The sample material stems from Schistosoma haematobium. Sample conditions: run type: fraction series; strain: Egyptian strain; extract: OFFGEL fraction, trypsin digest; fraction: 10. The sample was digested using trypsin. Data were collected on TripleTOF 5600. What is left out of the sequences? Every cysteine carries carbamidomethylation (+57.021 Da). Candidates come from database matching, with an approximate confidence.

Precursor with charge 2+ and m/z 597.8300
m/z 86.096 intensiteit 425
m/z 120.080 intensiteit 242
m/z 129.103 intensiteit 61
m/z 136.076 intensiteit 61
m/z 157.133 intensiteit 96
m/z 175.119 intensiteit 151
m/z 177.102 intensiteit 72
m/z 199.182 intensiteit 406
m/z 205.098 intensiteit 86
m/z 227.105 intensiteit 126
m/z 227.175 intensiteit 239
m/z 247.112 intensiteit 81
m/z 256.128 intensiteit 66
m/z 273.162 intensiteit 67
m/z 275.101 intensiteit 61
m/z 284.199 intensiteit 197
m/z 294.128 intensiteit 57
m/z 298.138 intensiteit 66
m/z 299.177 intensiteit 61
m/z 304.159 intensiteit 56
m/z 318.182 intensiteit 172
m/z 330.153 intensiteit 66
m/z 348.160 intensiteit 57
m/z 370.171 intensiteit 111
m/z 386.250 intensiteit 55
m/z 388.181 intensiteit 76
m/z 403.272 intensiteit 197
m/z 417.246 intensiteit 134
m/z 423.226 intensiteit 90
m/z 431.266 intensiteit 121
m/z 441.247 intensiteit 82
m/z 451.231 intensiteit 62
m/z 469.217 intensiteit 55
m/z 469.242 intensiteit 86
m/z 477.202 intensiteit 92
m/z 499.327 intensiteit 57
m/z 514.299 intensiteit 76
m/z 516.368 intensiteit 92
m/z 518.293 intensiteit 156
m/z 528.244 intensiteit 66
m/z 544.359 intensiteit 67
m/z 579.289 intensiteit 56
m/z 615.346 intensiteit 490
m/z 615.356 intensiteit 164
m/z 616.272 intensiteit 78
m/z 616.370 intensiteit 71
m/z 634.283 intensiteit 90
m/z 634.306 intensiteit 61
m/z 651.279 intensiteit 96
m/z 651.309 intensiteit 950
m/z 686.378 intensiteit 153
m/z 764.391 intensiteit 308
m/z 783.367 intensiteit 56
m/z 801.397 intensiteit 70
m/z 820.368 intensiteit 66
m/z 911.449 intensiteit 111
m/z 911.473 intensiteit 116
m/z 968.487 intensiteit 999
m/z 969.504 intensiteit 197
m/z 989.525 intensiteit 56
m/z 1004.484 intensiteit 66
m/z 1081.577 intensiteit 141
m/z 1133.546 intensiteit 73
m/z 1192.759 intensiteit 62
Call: LLGFLPSYER
Chance of being right: 99%
Close rivals: none
PTMs: none | Molecular formula: C57H87N13O15 | Error: +0.8 ppm | Bond coverage: 7 of 9 | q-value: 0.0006
Ions assigned:
175.119,y1
304.159,y2
651.309,y5
764.391,y6
911.473,y7
968.487,y8
1081.577,y9
227.175,b2
284.199,b3
431.266,b4
544.359,b5
634.283,y5-NH3
199.182,a2
403.272,a4
177.102,GF-CO internal
205.098,GF internal
318.182,LGF internal
477.202,PSYE internal
86.096,Imm-L/I
120.080,Imm-F
136.076,Imm-Y